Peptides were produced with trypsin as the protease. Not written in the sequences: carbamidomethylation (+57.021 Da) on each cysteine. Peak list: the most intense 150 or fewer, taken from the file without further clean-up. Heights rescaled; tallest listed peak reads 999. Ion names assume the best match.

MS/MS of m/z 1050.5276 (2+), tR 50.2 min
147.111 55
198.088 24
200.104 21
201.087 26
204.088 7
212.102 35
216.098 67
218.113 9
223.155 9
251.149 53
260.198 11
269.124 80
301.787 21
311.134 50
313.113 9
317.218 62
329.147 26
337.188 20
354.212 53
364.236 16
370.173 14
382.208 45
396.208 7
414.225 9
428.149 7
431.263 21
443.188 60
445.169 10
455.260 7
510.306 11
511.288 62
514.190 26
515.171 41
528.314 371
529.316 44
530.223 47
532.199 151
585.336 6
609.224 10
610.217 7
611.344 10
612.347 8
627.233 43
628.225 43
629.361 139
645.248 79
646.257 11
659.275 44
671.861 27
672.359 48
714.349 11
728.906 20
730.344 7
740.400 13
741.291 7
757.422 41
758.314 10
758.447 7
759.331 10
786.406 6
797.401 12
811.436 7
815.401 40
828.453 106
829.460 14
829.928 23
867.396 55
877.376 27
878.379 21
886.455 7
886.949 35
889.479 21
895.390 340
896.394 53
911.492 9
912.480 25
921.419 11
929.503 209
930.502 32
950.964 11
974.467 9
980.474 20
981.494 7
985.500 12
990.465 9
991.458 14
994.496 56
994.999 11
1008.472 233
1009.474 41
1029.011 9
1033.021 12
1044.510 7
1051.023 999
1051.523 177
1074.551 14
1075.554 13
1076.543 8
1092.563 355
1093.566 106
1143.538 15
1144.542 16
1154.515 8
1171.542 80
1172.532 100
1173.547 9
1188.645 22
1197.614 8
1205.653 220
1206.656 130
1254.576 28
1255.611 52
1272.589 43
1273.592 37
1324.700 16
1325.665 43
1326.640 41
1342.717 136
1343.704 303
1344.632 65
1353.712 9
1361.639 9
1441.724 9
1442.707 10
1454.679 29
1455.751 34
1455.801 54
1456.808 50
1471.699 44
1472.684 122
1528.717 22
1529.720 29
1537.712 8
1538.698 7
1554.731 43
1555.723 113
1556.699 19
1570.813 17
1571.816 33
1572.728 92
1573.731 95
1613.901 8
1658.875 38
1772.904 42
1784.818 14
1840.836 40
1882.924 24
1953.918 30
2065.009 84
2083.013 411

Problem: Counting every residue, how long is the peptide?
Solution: Length: 19 residues.

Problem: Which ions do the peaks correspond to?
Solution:
ion	m/z
y5	528.31
y10	1092.56
b8	895.39
b9	1008.47
y11	1205.65
y9	929.50
y6	629.36
y12	1342.72
y11+i	1206.66
b14-NH3	1555.72
y10+i	1093.57
y8	828.45
b14+i	1573.73
b14	1572.73
int PNG	269.12
b10	1171.54
b6	645.25
int SQ	216.10
y3	317.22
y5-NH3	511.29
b4	443.19
y1	147.11
a8	867.40
y13	1455.80
int IH	251.15
b8+i	896.39
b3-H2O	311.13
y13+i	1456.81
b5	530.22
int PNGI	382.21
b13	1471.70
y5+i	529.32
b11	1272.59
b6-H2O	627.23
b6-NH3	628.23
y12-NH3	1325.67
b14-H2O	1554.73
b9+i	1009.47
y7	757.42
b17	1840.84
b11+i	1273.59
int PN	212.10
y9+i	930.50
b18	1953.92
b13-NH3	1454.68
b11-H2O	1254.58
b8-H2O	877.38
y12(2+)	671.86
b2	201.09
b3	329.15
y9-NH3	912.48
int SQ-H2O	198.09
y17-NH3	1882.92
y11-NH3	1188.65
y4	431.26
b8-H2O+i	878.38
int AQ	200.10
a9	980.47
y14	1570.81
a10+i	1144.54
int IHL	364.24
y12-H2O	1324.70
a10	1143.54
y10-H2O	1074.55
int TPNG	370.17
y8+i	829.46
b9-NH3	991.46
y7-NH3	740.40
y10-H2O+i	1075.55
y18-NH3(2+)	985.50
y2	260.20
b6+i	646.26
int QNSD	445.17
y6-H2O	611.34
y9-H2O	911.49
b9-H2O	990.47
int IH-CO	223.16
y6-H2O+i	612.35
b10-NH3	1154.52
y8-NH3	811.44
y16(2+)	886.46

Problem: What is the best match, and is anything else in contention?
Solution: [+42.0106]-ASQNSDIHLYTAQTPNGIK
Reliability: good, 90%
Other possibilities: none found

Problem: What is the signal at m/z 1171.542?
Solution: The ion observed at m/z 1171.542 is b10. It represents the first 10 residues (ASQNSDIHLY), charge 1+.

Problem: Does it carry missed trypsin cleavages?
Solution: None.

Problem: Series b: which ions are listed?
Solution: b2, b3, b4, b5, b6, b8, b9, b10, b11, b13, b14, b17 and b18.

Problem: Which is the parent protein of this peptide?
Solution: Glutathione S-transferase (SMACR_04477, A0A8S9A1Q6), residues 2 to 20.